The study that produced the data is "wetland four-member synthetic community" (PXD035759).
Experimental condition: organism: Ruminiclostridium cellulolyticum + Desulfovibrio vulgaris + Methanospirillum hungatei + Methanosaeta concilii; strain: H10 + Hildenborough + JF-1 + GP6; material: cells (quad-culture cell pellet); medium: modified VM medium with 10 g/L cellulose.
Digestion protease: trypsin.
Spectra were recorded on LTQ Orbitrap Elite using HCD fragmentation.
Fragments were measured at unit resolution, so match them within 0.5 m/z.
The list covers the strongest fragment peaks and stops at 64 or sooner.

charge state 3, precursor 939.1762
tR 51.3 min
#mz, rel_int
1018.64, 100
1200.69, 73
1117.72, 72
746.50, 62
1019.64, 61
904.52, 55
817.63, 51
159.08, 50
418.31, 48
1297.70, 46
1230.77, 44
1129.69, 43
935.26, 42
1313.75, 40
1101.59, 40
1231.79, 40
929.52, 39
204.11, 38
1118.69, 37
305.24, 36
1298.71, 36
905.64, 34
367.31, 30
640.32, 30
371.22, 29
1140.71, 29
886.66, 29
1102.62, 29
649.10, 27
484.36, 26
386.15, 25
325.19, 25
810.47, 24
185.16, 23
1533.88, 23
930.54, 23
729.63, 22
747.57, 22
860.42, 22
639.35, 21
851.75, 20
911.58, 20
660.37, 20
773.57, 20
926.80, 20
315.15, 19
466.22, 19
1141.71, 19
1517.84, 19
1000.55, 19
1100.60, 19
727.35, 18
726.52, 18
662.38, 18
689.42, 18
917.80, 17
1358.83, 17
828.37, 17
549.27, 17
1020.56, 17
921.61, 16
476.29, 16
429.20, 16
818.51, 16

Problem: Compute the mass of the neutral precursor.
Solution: Take the m/z, subtract 1.00728, multiply what remains by 3, and you get 2814.507 Da.

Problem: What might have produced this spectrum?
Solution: IATVVSSSTTPINWQLVNSAGTAVLTGK (99%)

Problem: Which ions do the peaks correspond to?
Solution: 159.08 -> immonium W, 185.16 -> b2, 204.11 -> y2, 305.24 -> y3, 367.31 -> b4-18, 418.31 -> y4, 484.36 -> b5, 640.32 -> b7-18, 689.42 -> y7, 729.63 -> b14(2+), 746.50 -> y8, 747.57 -> y8 iso1, 817.63 -> y9, 818.51 -> y9 iso1, 886.66 -> y17(2+), 904.52 -> y10, 905.64 -> y10 iso1, 929.52 -> b10-18, 930.54 -> b10-18 iso1, 935.26 -> y18(2+), 1018.64 -> y11, 1019.64 -> y11 iso1, 1100.60 -> y12-17, 1117.72 -> y12, 1118.69 -> y12 iso1, 1129.69 -> a12, 1230.77 -> y13, 1231.79 -> y13 iso1, 1297.70 -> b26-18(2+), 1358.83 -> y14